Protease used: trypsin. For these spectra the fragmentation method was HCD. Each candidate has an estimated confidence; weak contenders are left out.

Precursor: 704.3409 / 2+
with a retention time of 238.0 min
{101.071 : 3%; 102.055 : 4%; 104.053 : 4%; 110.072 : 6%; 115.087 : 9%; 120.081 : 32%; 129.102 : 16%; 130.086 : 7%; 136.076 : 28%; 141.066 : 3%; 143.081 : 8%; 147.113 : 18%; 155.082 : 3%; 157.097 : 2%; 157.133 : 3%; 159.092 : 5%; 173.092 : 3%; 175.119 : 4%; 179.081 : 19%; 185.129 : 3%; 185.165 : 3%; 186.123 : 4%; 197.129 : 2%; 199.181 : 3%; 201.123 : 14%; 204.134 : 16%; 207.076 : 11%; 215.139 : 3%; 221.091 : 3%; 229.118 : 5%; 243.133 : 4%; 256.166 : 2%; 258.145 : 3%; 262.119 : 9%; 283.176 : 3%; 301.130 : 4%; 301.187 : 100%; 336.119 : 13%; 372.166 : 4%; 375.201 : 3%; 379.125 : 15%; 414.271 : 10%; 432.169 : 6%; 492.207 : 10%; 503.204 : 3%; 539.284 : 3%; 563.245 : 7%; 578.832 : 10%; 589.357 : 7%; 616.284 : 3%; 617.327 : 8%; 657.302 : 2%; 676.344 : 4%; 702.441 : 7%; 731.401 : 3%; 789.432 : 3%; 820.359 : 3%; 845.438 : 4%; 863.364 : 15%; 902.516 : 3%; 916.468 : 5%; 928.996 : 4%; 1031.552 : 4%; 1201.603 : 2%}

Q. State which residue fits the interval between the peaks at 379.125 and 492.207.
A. Subtraction gives 113.082, which matches the residue mass of leucine or isoleucine (L/I) (113.084).

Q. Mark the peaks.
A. y1 +K at 147.113, y2 +G at 204.134, y3 +P at 301.187, y4 +I at 414.271, y7 +NWM at 845.438, y8 +A at 916.468, y11 +GDL at 1201.603, b1 +[+43.0058]-Y at 207.076, b3 +GD at 379.125, b4 +L at 492.207, b5 +A at 563.245, b7 +NW at 863.364, y1-18 at 129.102, y1-17 at 130.086, y2-18 at 186.123, y3-18 at 283.176, a1 at 179.081, internal PG at 155.082, internal LA-28 at 157.133, internal LA at 185.129, internal DL-28 at 201.123, internal DL at 229.118, internal NW at 301.130, internal ANW at 372.166, internal NWM at 432.169, internal ANWM at 503.204, immonium M at 104.053, immonium Y at 136.076, immonium W at 159.092

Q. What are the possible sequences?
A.
* [+43.0058]-YGDLANWMIPGK (confident, 99%)

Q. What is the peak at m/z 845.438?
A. The peak at m/z 845.438 comes from y7, that is, the last 7 residues (NWMIPGK), charge 1+.

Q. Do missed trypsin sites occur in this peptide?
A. Count: 0.